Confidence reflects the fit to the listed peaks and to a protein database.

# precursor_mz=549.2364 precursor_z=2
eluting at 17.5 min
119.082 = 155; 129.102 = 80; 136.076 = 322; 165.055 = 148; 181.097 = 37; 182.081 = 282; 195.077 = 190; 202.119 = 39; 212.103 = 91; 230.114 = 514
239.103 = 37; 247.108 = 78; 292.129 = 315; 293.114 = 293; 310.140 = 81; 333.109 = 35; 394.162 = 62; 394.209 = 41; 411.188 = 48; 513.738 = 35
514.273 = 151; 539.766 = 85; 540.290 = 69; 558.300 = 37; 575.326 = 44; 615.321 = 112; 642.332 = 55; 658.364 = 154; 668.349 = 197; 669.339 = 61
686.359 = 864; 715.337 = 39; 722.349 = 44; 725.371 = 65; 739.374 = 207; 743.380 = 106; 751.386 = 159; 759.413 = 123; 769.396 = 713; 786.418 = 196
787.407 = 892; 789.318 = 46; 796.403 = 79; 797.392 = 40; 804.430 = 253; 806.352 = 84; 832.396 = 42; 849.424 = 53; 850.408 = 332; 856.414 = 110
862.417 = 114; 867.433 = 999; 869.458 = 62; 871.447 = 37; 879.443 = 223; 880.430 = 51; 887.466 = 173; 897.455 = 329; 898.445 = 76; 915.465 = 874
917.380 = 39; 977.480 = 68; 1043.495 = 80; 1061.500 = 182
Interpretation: YQQSHSQGY
Confidence: 0.90
Modified residues: none; Formula: C47H64N14O17; Bonds covered: 3 of 8; Protein match: Nebulette (NEBL, O76041); Position in protein: 928-936; Taxon: Homo sapiens; Order taken from the database: Y1-Q2, Q3-Q7
Explained peaks: y1 182.081, y2 239.103, y7 806.352, b2 292.129, y7-17 789.318, y8-17 917.380, Imm-Y 136.076

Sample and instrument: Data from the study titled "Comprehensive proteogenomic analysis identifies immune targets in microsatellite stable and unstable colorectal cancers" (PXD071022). The sample was obtained from Homo sapiens. Frozen tumour tissue was homogenised and lysed in CHAPS. MHC I complexes were immunoprecipitated with W6/32, eluted with acid and peptides desalted on C18 stage tips. Runs used a nanoLC Aurora 25 cm C18 column with a 106 min gradient on an Orbitrap Ascend in DDA mode. Sample conditions: material: primary tumor tissue (colon); clinical group: colorectal adenocarcinoma; extract: HLA class I peptides (W6/32 immunoprecipitation). The analysis was done without digesting the sample with a protease. MS/MS acquired on Orbitrap Ascend.